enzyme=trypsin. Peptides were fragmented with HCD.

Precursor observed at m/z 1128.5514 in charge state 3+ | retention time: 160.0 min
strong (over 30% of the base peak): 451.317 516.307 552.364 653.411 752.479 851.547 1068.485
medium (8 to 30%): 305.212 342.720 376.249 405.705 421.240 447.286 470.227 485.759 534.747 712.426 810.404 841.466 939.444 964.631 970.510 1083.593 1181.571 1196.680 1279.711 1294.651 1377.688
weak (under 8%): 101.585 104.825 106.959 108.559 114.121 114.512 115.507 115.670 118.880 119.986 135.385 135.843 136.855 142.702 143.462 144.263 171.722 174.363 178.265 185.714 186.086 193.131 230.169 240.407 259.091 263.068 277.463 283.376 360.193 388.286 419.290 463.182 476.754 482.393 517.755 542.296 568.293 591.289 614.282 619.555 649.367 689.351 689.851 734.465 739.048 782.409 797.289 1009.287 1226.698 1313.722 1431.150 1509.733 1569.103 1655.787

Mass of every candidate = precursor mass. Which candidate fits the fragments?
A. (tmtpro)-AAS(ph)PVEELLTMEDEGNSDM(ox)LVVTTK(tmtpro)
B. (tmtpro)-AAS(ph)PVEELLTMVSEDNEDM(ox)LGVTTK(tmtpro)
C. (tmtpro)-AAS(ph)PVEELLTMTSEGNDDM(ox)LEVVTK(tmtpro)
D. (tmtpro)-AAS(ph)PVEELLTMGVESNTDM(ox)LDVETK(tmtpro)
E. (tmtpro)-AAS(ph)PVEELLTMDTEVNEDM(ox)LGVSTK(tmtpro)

A: (tmtpro)-AAS(ph)PVEELLTMEDEGNSDM(ox)LVVTTK(tmtpro). The b and y ions that match come to 17 for A, 12 for B, 10 for C, 10 for D and 10 for E.

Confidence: confident
Peak assignments: 259.09 EE internal | 263.07 DM(ox) internal | 305.21 tag ion | 360.19 M(ox)LV internal | 376.25 b1 | 419.29 a2 | 447.29 b2 | 451.32 y1 | 463.18 SDM(ox)L internal | 516.31 b3-H3PO4 | 552.36 y2 | 568.29 PVEEL internal | 614.28 b3 | 653.41 y3 | 712.43 b5-H3PO4 | 734.47 y4-H2O | 752.48 y4 | 782.41 a5 | 810.40 b5 | 841.47 b6-H3PO4 | 851.55 y5 | 939.44 b6 | 964.63 y6 | 970.51 b7-H3PO4 | 1068.49 b7 | 1083.59 b8-H3PO4 | 1181.57 b8 | 1196.68 b9-H3PO4 | 1226.70 y8 | 1294.65 b9 | 1313.72 y9 | 1377.69 b10-H2O | 1655.79 b12